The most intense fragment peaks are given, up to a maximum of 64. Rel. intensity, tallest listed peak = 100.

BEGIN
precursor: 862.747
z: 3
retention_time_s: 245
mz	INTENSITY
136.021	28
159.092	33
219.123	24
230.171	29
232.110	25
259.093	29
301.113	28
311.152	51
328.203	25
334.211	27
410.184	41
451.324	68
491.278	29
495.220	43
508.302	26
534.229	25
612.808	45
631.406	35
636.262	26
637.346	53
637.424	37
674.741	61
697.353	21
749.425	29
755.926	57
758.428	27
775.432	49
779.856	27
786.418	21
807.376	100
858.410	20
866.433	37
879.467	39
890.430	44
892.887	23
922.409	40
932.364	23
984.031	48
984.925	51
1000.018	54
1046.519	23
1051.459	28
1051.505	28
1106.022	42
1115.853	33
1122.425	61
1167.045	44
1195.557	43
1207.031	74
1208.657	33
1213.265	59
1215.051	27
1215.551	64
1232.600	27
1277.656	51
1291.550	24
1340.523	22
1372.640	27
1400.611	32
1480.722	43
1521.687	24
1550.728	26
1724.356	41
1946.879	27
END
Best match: [+304.2071]-AIHC[+57.0215]PRPHDFEN[+0.9840]GEYWPR 60%; or another sequence or form 40%
Neutral mass: 2585.219 Da
Assignments: 807.376 is y6; 637.346 is b8^2; 890.430 is b12^2; 922.409 is y7; 159.092 is imm(W); 1051.459 is y8; 758.428 is a4; 786.418 is b4

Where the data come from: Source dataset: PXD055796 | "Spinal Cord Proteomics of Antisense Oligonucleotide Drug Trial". The specimen is from Homo sapiens. Proteins were subjected to digestion with trypsin. MS instrument: Orbitrap Astral | fragmentation: HCD.